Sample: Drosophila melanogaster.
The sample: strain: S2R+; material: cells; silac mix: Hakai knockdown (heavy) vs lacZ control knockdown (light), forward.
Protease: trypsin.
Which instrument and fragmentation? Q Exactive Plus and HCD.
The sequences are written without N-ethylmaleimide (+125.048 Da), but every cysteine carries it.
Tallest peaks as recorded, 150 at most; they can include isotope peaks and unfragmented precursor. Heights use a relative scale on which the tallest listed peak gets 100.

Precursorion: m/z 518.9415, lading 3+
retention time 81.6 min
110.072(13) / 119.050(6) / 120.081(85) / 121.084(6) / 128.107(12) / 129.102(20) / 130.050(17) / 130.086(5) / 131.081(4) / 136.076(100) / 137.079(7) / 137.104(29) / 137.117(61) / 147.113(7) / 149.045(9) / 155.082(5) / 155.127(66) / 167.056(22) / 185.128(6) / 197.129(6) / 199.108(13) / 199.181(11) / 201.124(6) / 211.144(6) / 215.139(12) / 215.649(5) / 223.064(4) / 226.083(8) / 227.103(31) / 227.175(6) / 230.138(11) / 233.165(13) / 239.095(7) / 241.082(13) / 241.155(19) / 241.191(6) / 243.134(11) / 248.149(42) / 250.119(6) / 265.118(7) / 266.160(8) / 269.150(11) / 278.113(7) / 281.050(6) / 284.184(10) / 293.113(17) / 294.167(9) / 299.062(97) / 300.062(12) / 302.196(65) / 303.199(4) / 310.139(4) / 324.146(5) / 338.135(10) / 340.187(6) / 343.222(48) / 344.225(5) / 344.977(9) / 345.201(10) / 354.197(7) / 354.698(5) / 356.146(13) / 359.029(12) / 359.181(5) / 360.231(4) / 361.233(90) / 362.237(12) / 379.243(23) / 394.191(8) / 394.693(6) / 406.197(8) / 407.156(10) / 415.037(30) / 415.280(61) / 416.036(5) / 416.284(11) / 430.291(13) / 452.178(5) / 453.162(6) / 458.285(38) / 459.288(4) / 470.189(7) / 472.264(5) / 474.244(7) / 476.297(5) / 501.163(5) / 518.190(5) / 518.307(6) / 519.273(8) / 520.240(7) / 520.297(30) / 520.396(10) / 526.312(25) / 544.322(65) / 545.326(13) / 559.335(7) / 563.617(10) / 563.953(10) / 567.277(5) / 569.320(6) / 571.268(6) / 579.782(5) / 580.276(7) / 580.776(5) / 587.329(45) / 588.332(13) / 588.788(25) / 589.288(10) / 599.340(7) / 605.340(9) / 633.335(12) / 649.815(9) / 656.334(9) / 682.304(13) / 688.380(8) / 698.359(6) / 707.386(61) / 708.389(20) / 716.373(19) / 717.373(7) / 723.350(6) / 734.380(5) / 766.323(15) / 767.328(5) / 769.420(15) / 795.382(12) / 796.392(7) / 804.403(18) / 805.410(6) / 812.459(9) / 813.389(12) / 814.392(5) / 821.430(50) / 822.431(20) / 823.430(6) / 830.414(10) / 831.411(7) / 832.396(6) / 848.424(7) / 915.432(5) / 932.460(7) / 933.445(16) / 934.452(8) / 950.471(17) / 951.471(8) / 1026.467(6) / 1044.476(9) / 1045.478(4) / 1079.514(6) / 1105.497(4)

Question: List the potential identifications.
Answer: EK[Label:13C(6)15N(2)]LPEENYELFK[Label:13C(6)15N(2)]
Confidence: 99%

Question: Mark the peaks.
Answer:
imm F	120.081
imm F iso1	121.084
imm Y	136.076
imm Y iso1	137.079
y1-H2O	137.117
y1	155.127
int. PE-CO	199.108
int. LP	211.144
int. EL-CO	215.139
int. PE	227.103
b4-NH3^2	230.138
int. EL	243.134
b2-H2O	248.149
int. NY-CO	250.119
int. YE-CO	265.118
b2	266.160
int. NY	278.113
y2-H2O	284.184
int. YE	293.113
b5-H2O^2	294.167
y2	302.196
y2 iso1	303.199
int. PEE-H2O	338.135
int. LPE	340.187
y5^2	354.197
y5^2 iso1	354.698
int. PEE	356.146
b6-NH3^2	359.181
b3-H2O	361.233
b3-H2O iso1	362.237
b3	379.243
int. YEL	406.197
int. ENY	407.156
y3	415.280
y3 iso1	416.284
b4-H2O	458.285
b4-H2O iso1	459.288
int. PEEN	470.189
b4	476.297
int. NYEL	520.240
y4-H2O	526.312
y4	544.322
y4 iso1	545.326
y9-H2O^2	579.782
y9-NH3^2	580.276
y9-NH3^2 iso1	580.776
b5-H2O	587.329
b5-H2O iso1	588.332
y9^2	588.788
y9^2 iso1	589.288
b5	605.340
y5	707.386
y5 iso1	708.389
b6-H2O	716.373
b6-H2O iso1	717.373
b6	734.380
y6-NH3	804.403
y6-NH3 iso1	805.410
y6	821.430
y6 iso1	822.431
y6 iso2	823.430
b7-H2O	830.414
b7-H2O iso1	831.411
b7	848.424
y7-H2O	932.460
y7-NH3	933.445
y7-NH3 iso1	934.452
y7	950.471
y7 iso1	951.471
y8	1079.514